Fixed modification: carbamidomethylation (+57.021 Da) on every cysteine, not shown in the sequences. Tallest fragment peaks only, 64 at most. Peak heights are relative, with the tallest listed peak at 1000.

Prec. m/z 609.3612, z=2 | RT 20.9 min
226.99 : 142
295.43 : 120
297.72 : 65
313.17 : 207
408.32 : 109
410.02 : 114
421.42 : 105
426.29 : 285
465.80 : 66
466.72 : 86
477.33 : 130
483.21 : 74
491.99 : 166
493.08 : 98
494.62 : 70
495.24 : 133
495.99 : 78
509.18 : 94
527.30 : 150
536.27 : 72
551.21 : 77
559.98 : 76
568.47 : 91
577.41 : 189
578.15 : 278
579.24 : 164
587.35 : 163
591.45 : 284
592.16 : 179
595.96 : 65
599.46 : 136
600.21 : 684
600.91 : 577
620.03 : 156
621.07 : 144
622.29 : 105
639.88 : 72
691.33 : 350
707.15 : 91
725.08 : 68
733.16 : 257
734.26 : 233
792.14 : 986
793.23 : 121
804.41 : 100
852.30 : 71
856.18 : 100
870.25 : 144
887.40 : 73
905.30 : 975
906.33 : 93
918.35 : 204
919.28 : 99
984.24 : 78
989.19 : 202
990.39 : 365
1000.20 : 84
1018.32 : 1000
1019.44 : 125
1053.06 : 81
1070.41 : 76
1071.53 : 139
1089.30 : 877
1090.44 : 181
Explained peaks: y5 (578.15), y6 +L (691.33), y7 +T (792.14), y8 +I (905.30), y9 +I (1018.32), y10 +A (1089.30), b3 +KAI (313.17), b4 +I (426.29), b5 +T (527.30), b8 +LTE (870.25), b9 +N (984.24), b10 +S (1071.53), y5-H2O (559.98), y8-H2O (887.40), b5-H2O (509.18), b8-H2O (852.30), precursor-H2O 2+ (600.21), y7 iso1 (793.23), y8 iso1 (906.33), y9 iso1 (1019.44), y10 iso1 (1090.44)
Rank 1: KAIITLTENSK (very high, 99%)
PTMs: none | Chemical formula: C53H96N14O18 | Calculated monoisotopic mass: 1216.7027 Da | Share of listed intensity explained: 54% | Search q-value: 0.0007 | Order taken from the database: T7-E8

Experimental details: Organism(s): Trichococcus patagoniensis. Conditions of this sample: strain: DSM 18806T; material: cells; treatment: growth at 30 °C; extract: French press lysate, in-gel tryptic digest; fraction: gel slice d. Proteolytic enzyme: trypsin. Data were collected with CID fragmentation on LTQ Orbitrap. Low-resolution MS/MS; allow 0.5 m/z on fragment masses.